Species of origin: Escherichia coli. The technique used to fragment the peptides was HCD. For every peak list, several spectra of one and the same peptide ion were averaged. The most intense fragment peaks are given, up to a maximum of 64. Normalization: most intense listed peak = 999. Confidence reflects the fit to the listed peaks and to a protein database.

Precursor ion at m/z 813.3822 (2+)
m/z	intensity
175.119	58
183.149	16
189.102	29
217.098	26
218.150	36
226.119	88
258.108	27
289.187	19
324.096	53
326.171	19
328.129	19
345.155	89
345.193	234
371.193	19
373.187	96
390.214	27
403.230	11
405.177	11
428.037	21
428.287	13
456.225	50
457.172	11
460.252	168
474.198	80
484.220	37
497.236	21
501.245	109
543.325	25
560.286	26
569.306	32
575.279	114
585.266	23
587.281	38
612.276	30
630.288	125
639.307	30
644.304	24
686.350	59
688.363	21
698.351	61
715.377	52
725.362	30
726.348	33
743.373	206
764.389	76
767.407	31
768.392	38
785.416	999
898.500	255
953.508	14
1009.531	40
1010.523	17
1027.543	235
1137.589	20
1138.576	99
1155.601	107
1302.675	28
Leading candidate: GVS[Phospho]FQELPIDGNAAK
Conf.: confident, 99%
Protein's organism: Escherichia coli
Peaks accounted for:
* 218.15 = y_2
* 289.19 = y_3
* 403.23 = y_4
* 460.25 = y_5
* 575.28 = y_6
* 688.36 = y_7
* 785.42 = y_8
* 898.50 = y_9
* 1027.54 = y_10
* 1155.60 = y_11
* 1302.68 = y_12
* 324.10 = b_3
* 767.41 = y_8-H2O
* 768.39 = y_8-NH3
* 1009.53 = y_10-H2O
* 1010.52 = y_10-NH3
* 1137.59 = y_11-H2O
* 1138.58 = y_11-NH3
* 686.35 = y_13-H3PO4 2+
* 226.12 = b_3-H3PO4
* 373.19 = b_4-H3PO4
* 501.25 = b_5-H3PO4
* 630.29 = b_6-H3PO4
* 743.37 = b_7-H3PO4
* 953.51 = b_9-H3PO4
* 764.39 = p-H3PO4 2+
* 258.11 = internal-QE
* 326.17 = internal-PID
* 371.19 = internal-QEL
* 405.18 = internal-FQE
* 497.24 = internal-PIDGN